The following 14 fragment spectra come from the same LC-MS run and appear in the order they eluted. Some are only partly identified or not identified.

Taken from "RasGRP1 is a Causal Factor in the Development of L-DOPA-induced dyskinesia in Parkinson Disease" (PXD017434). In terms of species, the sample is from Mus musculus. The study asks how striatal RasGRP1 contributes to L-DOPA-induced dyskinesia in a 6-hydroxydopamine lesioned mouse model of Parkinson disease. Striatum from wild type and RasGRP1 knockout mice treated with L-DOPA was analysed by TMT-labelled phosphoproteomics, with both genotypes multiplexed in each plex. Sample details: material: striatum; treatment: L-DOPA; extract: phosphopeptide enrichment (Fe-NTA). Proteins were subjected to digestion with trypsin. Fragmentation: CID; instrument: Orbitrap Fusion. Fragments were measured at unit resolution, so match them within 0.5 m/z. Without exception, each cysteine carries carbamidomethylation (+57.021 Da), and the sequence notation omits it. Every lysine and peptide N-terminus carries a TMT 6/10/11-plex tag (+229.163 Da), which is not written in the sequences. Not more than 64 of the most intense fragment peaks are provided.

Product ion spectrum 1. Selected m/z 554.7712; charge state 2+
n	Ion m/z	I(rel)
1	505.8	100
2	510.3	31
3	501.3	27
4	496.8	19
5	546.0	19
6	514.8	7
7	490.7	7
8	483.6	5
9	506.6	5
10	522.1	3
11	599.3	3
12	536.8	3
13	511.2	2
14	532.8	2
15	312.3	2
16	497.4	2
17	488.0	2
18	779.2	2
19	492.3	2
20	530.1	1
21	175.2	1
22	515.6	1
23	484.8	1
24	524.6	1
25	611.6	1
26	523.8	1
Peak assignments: y1 (175.2), y2 (312.3), b3-H3PO4 (501.3), prec-H3PO4^2 (505.8), y4 (510.3), y4 isotope (511.2), prec-H2O^2 (546.0), b3 (599.3)
Peptide call: TST[Phospho]PTHR
Est. probability: 45%
Also possible: TS[Phospho]TPTHR [25%]; T[Phospho]STPTHR [25%]
Protein: Oxysterol-binding protein-related protein 6 (Osbpl6, Q8BXR9)
Measured neutral mass: 1107.528 Da

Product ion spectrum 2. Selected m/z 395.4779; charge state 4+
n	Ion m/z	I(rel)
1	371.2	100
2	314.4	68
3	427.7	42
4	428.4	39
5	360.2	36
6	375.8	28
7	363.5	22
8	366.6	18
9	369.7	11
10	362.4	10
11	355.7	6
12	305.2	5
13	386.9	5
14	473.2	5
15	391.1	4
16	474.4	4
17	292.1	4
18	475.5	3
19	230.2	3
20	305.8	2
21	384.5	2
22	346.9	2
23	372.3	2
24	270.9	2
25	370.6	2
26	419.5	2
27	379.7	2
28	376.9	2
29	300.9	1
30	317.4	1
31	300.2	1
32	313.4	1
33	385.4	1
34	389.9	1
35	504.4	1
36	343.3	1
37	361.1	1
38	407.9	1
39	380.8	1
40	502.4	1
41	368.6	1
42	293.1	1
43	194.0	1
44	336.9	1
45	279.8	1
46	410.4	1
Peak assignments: b4-H3PO4^2 (314.4), b4^2 (363.5), prec-H3PO4^4 (371.2), y5^2 (427.7)
Peptide call: RATS[Phospho]PQRPK
Est. probability: 85%
Monoisotopic mass: 1577.8809 Da
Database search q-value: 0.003
Protein: Myelin-associated oligodendrocyte basic protein (Mobp, Q9D2P8)
Measured neutral mass: 1577.882 Da
Order taken from the database: R1-S4, P5-K9

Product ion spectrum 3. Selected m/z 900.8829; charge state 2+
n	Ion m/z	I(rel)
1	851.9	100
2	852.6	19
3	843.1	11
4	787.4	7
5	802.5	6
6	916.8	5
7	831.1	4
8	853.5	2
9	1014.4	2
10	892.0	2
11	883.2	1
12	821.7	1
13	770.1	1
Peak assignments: prec-H3PO4^2 (851.9)
Peptide call: GNSPSDES[Phospho]EERER
Est. probability: 50%
Also possible: GNS[Phospho]PSDESEERER [10%]
Measured neutral mass: 1799.751 Da

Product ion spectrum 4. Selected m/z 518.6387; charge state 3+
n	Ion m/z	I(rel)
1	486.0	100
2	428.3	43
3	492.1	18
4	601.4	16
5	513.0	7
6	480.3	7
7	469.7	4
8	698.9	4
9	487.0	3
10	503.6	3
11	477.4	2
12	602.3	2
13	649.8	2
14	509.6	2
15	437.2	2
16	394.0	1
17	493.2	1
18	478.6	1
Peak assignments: b4-H3PO4^2 (428.3), prec-H3PO4^3 (486.0), y3 (601.4), y3 isotope (602.3)
Peptide call: AQKS[Phospho]PQK
Est. probability: 80%
Measured neutral mass: 1552.894 Da

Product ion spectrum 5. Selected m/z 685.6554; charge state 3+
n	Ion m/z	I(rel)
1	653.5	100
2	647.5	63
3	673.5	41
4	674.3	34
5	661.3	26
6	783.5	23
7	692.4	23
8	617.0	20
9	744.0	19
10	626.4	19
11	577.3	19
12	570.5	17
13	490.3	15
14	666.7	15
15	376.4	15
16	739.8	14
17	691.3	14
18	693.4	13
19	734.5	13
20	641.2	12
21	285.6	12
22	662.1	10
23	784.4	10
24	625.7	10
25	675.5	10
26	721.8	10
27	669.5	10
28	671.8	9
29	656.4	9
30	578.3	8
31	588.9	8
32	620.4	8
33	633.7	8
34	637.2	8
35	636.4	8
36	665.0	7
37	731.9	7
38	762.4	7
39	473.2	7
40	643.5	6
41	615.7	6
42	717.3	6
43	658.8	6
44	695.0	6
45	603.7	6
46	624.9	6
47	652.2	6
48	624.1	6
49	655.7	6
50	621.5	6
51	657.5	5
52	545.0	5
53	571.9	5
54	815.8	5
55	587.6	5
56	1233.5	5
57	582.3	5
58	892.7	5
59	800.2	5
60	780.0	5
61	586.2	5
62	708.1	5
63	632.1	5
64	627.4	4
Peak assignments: y2 (490.3), y3 (577.3), y3 isotope (578.3), b8^2 (582.3), b9-H2O^2 (617.0), b4 (620.4), b9^2 (625.7), y9-H2O^2 (652.2), y9^2 (661.3), y10-H3PO4^2 (669.5), b10-H2O^2 (673.5), b11-H3PO4^2 (691.3), y4 (692.4), y4 isotope (693.4), b5-NH3 (717.3), b12-H3PO4^2 or b5 (734.5), b11^2 (739.8), b12^2 (783.5), b9-NH3 (1233.5)
Peptide call: GGLYNS[Phospho]M[Oxidation]DSLDSNK
Est. probability: 85%
Also possible: GGLYNSM[Oxidation]DS[Phospho]LDSNK [10%]
Monoisotopic mass: 2053.9433 Da
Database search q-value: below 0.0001
Protein: Disks large-associated protein 2 (Dlgap2, Q8BJ42)
Measured neutral mass: 2053.944 Da
Order taken from the database: G1-Y4, S6-D8, N13-K14

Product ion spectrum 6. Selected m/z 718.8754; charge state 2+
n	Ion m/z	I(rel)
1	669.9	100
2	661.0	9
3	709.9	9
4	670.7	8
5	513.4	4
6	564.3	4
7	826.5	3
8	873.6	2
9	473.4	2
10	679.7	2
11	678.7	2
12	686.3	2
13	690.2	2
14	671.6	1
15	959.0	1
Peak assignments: b3-H3PO4 (513.4), y3 (564.3), prec-H3PO4^2 (669.9), y4 (679.7), prec-H2O^2 (709.9), y5 (826.5), b5 (873.6)
Peptide call: TLS[Phospho]FDTSK
Est. probability: 85%
Also possible: T[Phospho]LSFDTSK [5%]
Monoisotopic mass: 1435.7366 Da
Protein: Rab11 family-interacting protein 2 (Rab11fip2, G3XA57)
Measured neutral mass: 1435.736 Da
Order taken from the database: T1-S3, T6-K8

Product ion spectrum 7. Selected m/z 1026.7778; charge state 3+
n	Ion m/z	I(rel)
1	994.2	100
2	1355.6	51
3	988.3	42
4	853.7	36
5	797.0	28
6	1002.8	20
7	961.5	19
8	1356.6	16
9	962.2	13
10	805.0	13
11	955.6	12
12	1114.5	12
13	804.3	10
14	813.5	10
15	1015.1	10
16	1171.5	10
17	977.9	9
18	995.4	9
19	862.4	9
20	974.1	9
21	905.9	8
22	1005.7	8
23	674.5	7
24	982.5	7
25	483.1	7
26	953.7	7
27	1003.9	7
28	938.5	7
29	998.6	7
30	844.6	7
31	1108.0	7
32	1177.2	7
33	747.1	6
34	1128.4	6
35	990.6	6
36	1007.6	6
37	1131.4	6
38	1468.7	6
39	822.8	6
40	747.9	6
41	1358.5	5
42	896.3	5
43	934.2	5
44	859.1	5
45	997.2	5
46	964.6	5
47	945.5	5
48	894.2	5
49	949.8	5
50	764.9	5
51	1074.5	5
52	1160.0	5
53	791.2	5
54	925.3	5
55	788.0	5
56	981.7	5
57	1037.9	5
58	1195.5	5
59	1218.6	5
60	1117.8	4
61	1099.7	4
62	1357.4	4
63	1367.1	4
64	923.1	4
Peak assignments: b12-H2O^2 (797.0), y16-H3PO4^2 (805.0), b13-H3PO4^2 (813.5), y16^2 or b13-H2O^2 (853.7), b13^2 or b14-H3PO4^2 (862.4), b16-H3PO4^2 (934.2), y18^2 (962.2), b6-H2O (964.6), b16-H2O^2 (974.1), prec-H3PO4^3 (994.2), y19^2 (1005.7), y10 (1114.5), y11 (1171.5), b20^2 (1177.2), y13 (1355.6), y13 isotope (1356.6), y14 (1468.7)
Peptide call: SRTLS[Phospho]QSSESGT[Phospho]LPSGPPGHTMEVSC
Est. probability: 15%
Also possible: SRT[Phospho]LSQSSESGT[Phospho]LPSGPPGHTMEVSC [10%]; S[Phospho]RTLSQSSESGT[Phospho]LPSGPPGHTMEVSC [10%]; SRTLSQS[Phospho]SESGT[Phospho]LPSGPPGHTMEVSC [10%]
Measured neutral mass: 3077.312 Da

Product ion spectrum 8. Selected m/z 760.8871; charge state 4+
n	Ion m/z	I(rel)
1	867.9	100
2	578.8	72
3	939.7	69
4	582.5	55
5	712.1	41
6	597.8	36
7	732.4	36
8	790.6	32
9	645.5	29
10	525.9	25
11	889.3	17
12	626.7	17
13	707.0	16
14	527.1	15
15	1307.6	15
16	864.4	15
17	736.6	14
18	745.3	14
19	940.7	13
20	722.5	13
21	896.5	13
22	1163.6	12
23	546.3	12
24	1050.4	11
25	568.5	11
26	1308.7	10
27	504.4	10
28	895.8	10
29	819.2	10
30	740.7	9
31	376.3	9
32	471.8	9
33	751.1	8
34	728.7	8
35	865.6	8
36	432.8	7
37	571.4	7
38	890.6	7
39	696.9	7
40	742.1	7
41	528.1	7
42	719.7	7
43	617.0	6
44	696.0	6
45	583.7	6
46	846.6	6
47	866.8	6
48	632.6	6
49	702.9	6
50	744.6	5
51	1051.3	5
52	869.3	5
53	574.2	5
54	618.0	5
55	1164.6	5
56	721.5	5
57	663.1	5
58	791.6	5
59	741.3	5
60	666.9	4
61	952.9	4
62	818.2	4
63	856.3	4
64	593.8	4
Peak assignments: y1 (376.3), b7^2 (525.9), y11^3 or y12-H3PO4^3 (546.3), y12^3 (578.8), b8^2 (582.5), y13^3 (597.8), y14^3 (626.7), b11^2 (702.9), b12-H2O^2 (722.5), prec-H3PO4^4 (736.6), y10^2 (790.6), y11^2 (819.2), b6 (864.4), b6 isotope (865.6), y12^2 (867.9), y14-H3PO4^2 (890.6), y13^2 (895.8), y14^2 (939.7), b7 (1050.4), b7 isotope (1051.3), b8 (1163.6), b8 isotope (1164.6), b10 (1307.6), b10 isotope (1308.7)
Peptide call: GEETAM[Oxidation]WISGPGPAPSKST[Phospho]PEK
Est. probability: 45%
Also possible: GEETAM[Oxidation]WISGPGPAPS[Phospho]KSTPEK [30%]; GEETAM[Oxidation]WISGPGPAPSKS[Phospho]TPEK [10%]
Measured neutral mass: 3039.519 Da

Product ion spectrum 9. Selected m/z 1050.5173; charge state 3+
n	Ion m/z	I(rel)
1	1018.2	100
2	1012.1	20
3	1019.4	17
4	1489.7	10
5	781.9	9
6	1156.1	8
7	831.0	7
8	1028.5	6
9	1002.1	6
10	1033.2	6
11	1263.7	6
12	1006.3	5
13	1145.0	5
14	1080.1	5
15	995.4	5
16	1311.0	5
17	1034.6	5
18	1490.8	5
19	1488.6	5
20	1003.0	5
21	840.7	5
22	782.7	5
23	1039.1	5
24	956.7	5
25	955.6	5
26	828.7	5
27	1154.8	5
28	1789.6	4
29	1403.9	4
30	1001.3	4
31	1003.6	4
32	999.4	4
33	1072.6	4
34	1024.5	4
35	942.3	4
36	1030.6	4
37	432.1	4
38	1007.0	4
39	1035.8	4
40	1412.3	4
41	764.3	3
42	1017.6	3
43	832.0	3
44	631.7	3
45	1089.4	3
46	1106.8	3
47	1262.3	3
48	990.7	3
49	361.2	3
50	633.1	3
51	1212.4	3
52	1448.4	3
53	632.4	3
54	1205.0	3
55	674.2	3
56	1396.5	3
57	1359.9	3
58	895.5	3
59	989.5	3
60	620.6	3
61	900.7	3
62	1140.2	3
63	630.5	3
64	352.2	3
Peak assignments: b4 (630.5), b10-H3PO4^2 (632.4), b13-H3PO4^2 (781.9), b13^2 (831.0), y8 (955.6), prec-H3PO4^3 (1018.2), y21-H3PO4^2 (1106.8), y24-H3PO4^2 (1262.3), b10-H3PO4 (1263.7), y25^2 (1359.9), b26^2 (1488.6), y14 (1489.7), y14 isotope (1490.8)
Peptide call: MAPTPIPTRS[Phospho]PSDSSTASTPIAEQIER
Est. probability: 85%
Also possible: MAPTPIPT[Phospho]RSPSDSSTASTPIAEQIER [10%]
Monoisotopic mass: 3148.5314 Da
Protein: Drebrin (Dbn1, Q9QXS6)
Measured neutral mass: 3148.530 Da
Order taken from the database: M1-A2, P3-T4, P5-D13, S14-T19, P20-E26

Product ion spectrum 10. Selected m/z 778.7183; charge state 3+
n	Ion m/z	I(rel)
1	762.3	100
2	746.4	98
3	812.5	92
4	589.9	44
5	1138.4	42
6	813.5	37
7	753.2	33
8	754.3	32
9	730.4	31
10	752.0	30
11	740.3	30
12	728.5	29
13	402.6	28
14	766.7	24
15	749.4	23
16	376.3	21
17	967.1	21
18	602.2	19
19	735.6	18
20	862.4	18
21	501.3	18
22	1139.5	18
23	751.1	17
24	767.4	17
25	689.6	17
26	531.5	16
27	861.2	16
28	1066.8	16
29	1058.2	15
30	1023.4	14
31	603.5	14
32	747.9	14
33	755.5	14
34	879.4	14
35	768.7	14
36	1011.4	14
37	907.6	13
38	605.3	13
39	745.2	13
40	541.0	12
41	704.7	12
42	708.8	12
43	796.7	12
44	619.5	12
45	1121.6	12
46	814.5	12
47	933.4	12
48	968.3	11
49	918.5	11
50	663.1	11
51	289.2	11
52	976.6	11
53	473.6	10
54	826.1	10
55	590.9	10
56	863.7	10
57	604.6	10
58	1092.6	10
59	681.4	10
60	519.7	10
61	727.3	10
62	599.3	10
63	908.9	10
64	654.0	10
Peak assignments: y2 (289.2), y4 (501.3), b10-H2O^2 (589.9), y10^2 (619.5), y11^2 (663.1), b5-H2O (681.4), y6 (727.3), prec-H3PO4^3 (746.4), y13^2 (762.3), b6 (812.5), b6 isotope (813.5), b16^2 (967.1), y8 (1023.4), y9 (1138.4), y9 isotope (1139.5)
Peptide call: AETAPLPTSVDDT[Phospho]PEVLNR
Est. probability: 90%
Also possible: AETAPLPTS[Phospho]VDDTPEVLNR [5%]
Monoisotopic mass: 2333.1355 Da
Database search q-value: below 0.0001
Protein: Phosphatidate cytidylyltransferase 2 (Cds2, Q99L43)
Measured neutral mass: 2333.133 Da
Order taken from the database: A1-L6, P7-T8, D12-T13, P14-E15, N18-R19

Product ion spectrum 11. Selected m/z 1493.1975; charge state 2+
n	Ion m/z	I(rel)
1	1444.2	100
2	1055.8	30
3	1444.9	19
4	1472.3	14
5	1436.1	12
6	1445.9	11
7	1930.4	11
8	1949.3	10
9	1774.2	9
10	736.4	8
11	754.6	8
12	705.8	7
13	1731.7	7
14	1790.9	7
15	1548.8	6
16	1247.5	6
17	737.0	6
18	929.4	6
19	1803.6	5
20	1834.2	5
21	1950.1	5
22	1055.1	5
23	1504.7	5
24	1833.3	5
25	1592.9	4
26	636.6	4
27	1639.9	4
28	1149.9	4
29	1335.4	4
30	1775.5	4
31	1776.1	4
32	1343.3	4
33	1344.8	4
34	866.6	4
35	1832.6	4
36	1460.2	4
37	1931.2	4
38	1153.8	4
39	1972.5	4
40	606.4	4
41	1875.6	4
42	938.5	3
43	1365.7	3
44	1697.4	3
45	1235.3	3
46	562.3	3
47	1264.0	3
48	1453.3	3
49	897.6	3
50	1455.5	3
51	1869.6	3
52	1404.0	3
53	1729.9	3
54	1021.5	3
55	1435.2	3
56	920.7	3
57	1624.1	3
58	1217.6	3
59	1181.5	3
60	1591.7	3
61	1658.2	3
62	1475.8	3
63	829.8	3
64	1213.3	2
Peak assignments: y3 (562.3), b6-H2O (736.4), b6 (754.6), b8-H2O (938.5), y8 (1055.8), y9-NH3 (1153.8), b11-H2O (1344.8), prec-H3PO4^2 (1444.2), b13 (1591.7), y14-H3PO4 (1639.9)
Peptide call: HGSGADSDYENTQS[Phospho]GDPLLGLEGK
Est. probability: 40%
Also possible: HGSGADS[Phospho]DYENTQSGDPLLGLEGK [25%]; HGS[Phospho]GADSDYENTQSGDPLLGLEGK [20%]
Protein: ARF GTPase-activating protein GIT1 (Git1, Q68FF6)
Measured neutral mass: 2984.380 Da

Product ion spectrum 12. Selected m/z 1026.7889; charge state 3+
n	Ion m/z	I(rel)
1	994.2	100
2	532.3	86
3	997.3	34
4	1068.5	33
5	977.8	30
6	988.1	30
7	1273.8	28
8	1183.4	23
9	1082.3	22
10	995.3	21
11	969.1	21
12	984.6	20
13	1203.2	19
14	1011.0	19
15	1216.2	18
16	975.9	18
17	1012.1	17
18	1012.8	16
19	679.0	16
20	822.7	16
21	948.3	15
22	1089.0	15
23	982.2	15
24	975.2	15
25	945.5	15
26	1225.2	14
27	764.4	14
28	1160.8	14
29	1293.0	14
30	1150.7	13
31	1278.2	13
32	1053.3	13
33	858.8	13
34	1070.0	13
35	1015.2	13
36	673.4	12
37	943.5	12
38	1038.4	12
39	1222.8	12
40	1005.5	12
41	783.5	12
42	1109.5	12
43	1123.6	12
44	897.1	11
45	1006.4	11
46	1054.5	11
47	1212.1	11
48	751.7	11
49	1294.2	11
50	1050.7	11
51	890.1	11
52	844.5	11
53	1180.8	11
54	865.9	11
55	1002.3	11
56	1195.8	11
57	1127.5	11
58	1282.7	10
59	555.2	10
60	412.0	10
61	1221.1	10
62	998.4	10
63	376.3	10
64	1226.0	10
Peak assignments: y4 (532.3), y13-H3PO4^2 (679.0), prec-H3PO4^3 (994.2), b7 or b18-H2O^2 (997.3), y9 or b8 (1068.5), b20-H3PO4^2 (1089.0), y22^2 (1127.5), y10 (1183.4), b23-H3PO4^2 (1225.2), b24-H3PO4^2 (1273.8), y11 (1282.7)
Peptide call: TVS[Phospho]VEGDAPGSDLSTAVDS[Phospho]PGSQPPYR
Est. probability: 20%
Also possible: T[Phospho]VSVEGDAPGSDLSTAVDS[Phospho]PGSQPPYR [10%]; TVSVEGDAPGS[Phospho]DLSTAVDS[Phospho]PGSQPPYR [10%]; TVSVEGDAPGSDLS[Phospho]TAVDS[Phospho]PGSQPPYR [10%]
Measured neutral mass: 3077.345 Da

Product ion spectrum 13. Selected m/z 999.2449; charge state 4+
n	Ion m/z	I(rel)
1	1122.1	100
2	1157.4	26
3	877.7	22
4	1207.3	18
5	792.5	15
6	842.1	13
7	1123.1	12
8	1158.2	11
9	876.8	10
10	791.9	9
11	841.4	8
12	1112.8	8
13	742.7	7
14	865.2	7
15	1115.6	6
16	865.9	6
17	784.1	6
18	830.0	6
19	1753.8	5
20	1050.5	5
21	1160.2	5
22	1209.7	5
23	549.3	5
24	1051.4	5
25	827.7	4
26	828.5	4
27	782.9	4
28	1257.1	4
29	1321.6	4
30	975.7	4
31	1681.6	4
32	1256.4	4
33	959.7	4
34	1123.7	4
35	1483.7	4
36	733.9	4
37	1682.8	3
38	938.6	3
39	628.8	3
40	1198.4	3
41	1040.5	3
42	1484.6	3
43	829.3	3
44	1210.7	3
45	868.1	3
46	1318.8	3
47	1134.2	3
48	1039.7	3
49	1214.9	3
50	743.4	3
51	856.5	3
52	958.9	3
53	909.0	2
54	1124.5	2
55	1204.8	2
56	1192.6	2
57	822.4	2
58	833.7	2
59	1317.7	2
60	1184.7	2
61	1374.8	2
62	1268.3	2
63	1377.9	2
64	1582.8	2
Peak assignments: y4 (549.3), b14^2 (791.9), b16^2 or b17-H3PO4^2 (876.8), y19^2 (958.9), b19^2 (1039.7), y9 (1050.5), y23^2 (1157.4), b10 (1184.7), y25^2 (1256.4), y12 (1317.7), y13 (1374.8), b13 (1483.7), b13 isotope (1484.6), b14 (1582.8)
Peptide call: LAS[Phospho]PSGSTSSGLEVVAPEVTSAPVSGPGILDDSATICR
Est. probability: 25%
Also possible: LASPSGS[Phospho]TSSGLEVVAPEVTSAPVSGPGILDDSATICR [15%]; LASPSGSTS[Phospho]SGLEVVAPEVTSAPVSGPGILDDSATICR [15%]; LASPSGSTSS[Phospho]GLEVVAPEVTSAPVSGPGILDDSATICR [15%]
Measured neutral mass: 3992.950 Da

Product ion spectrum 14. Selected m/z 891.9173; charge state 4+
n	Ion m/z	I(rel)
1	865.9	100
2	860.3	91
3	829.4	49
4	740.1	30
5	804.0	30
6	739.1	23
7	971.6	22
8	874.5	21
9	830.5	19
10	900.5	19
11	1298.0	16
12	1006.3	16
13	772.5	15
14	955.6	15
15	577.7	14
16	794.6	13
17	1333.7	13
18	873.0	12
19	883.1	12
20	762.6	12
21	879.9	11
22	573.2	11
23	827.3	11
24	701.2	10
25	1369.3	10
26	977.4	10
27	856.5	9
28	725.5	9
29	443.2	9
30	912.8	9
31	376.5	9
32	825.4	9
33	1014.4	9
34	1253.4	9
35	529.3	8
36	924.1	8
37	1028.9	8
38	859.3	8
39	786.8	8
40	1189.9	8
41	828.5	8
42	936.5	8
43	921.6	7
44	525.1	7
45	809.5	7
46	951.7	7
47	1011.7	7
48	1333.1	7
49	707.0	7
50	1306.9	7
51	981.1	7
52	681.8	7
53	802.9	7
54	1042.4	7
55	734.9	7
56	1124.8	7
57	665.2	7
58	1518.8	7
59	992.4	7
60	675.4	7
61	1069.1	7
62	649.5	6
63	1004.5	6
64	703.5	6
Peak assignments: y5 (443.2), y7 (701.2), y8 (772.5), y16-H2O^2 or b12-H2O^2 (794.6), y9 (829.4), y9 isotope (830.5), b13^2 (860.3), y10 (900.5), y19^2 (924.1), y11 (971.6), b21^2 (1298.0), b22^2 (1333.1)
Peptide call: DSLGDFIEHYAQLGPSS[Phospho]PEQLAAGAEEGGGPR
Est. probability: 60%
Also possible: DSLGDFIEHYAQLGPS[Phospho]SPEQLAAGAEEGGGPR [20%]; DS[Phospho]LGDFIEHYAQLGPSSPEQLAAGAEEGGGPR [5%]
Protein: Transcriptional regulator protein Pur-beta (Purb, O35295)
Measured neutral mass: 3563.640 Da